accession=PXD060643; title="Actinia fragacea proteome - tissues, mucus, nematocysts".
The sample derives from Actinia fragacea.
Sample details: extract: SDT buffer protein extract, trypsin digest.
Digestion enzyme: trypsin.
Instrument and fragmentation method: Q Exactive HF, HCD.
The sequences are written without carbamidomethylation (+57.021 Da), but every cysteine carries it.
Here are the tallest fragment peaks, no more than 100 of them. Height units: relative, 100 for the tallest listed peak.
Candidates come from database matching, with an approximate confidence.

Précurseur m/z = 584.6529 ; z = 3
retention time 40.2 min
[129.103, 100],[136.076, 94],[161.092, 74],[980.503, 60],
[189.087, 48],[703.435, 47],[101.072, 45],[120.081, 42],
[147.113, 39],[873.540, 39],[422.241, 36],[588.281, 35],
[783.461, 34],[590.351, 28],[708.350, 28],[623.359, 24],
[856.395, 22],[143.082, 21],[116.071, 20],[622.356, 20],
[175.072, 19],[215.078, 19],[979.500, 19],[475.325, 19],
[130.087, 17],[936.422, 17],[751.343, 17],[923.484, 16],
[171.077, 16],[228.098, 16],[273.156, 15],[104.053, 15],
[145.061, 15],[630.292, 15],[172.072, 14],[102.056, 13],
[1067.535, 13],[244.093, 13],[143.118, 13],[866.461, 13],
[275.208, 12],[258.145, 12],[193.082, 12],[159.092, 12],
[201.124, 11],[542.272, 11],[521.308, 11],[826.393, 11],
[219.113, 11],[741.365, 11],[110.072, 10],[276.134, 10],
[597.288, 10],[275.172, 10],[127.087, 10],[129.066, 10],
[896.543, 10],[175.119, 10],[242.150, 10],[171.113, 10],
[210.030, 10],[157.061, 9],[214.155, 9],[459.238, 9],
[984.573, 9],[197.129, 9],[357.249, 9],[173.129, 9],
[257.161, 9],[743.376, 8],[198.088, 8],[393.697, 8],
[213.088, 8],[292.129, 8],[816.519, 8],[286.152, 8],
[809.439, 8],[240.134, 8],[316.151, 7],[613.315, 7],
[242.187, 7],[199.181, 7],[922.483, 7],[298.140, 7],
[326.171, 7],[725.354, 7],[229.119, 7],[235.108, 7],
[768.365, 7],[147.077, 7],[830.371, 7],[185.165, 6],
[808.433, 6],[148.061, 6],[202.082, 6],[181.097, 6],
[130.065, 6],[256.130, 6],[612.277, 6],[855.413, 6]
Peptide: KQAMEYQGIIDSLKK, probability 0.99
PTMs: none; Molecular formula: C77H130N20O24S; Monoisotopic mass: 1750.9288 Da; Mass error: +4.6 ppm; Bonds covered: 11 of 14; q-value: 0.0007; Protein: Major antigen-like (LOC116302483, A0A6P8IMP2); Protein positions: 726-740; Measured neutral mass: 1750.937 Da; Residues the ladder does not order: K1-Q2, A3-M4, S12-L13
Assignments: 129.10 (y1-H2O) | 136.08 (Imm-Y) | 703.44 (y6) | 101.07 (Imm-Q) | 147.11 (y1) | 873.54 (y8) | 588.28 (b5) | 590.35 (y5) | 475.33 (y4) | 130.09 (y1-NH3) | 936.42 (b8) | 751.34 (b6) | 104.05 (Imm-M) | 102.06 (Imm-E) | 275.21 (y2) | 459.24 (b4) | 984.57 (y9-NH3) | 257.16 (b2) | 816.52 (y7) | 240.13 (b2-NH3) | 316.15 (IDS internal) | 298.14 (IDS-H2O internal)
Likely co-fragmented peptide: TSGGGWTVFQK [z=2] - 189.09 (b2) | 275.17 (y2) | 422.24 (y3) | 521.31 (y4) | 622.36 (y5) | 808.43 (y6) | 922.48 (y8) | 979.50 (y9)